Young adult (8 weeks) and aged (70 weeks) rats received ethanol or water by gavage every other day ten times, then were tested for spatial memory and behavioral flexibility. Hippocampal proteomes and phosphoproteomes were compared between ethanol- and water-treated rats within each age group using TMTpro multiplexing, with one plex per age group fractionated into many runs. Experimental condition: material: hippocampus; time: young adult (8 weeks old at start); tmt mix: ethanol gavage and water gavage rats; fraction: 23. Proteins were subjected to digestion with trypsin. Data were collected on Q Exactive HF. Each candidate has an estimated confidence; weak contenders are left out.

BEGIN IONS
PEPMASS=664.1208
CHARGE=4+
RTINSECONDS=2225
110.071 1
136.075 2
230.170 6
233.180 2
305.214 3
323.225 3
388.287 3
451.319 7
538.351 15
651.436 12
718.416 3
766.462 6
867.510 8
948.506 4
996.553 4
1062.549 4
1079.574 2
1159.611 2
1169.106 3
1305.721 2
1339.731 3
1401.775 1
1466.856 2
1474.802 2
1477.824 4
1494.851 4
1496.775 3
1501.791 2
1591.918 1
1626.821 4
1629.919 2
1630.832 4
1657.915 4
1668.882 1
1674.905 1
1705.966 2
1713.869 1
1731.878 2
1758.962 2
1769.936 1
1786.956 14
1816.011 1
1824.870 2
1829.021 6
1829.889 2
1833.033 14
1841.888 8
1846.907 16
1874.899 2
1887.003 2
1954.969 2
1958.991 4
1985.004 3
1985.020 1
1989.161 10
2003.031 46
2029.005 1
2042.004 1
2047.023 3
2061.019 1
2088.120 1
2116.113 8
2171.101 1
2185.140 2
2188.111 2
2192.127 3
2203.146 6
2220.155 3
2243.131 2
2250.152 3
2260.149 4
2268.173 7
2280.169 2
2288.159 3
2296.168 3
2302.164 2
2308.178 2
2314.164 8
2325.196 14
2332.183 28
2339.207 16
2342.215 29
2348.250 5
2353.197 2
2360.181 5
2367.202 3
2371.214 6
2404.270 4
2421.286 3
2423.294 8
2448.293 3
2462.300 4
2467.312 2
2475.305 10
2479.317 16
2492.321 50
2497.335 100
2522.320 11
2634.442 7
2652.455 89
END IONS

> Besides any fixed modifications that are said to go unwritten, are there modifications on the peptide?
Yes. On the peptide: a TMTpro tag on the N-terminus, a TMTpro tag on K7 and a TMTpro tag on K14.

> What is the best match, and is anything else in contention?
  (tmtpro)-RQETENK(tmtpro)YETDLSK(tmtpro): 0.99

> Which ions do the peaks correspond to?
m/z 136.08: imm(Y)
m/z 305.21: intact tag
m/z 451.32: y1
m/z 538.35: y2
m/z 651.44: y3
m/z 718.42: b3
m/z 766.46: y4
m/z 867.51: y5
m/z 948.51: b5
m/z 996.55: y6
m/z 1062.55: b6
m/z 1159.61: y7
m/z 1466.86: a7
m/z 1477.82: b7-NH3
m/z 1494.85: b7
m/z 1591.92: y8
m/z 1629.92: a8
m/z 1657.92: b8
m/z 1705.97: y9
m/z 1758.96: a9
m/z 1769.94: b9-NH3
m/z 1786.96: b9
m/z 1985.02: b11-H2O
m/z 2003.03: b11
m/z 2088.12: a12
m/z 2116.11: b12
m/z 2185.14: b13-H2O
m/z 2203.15: b13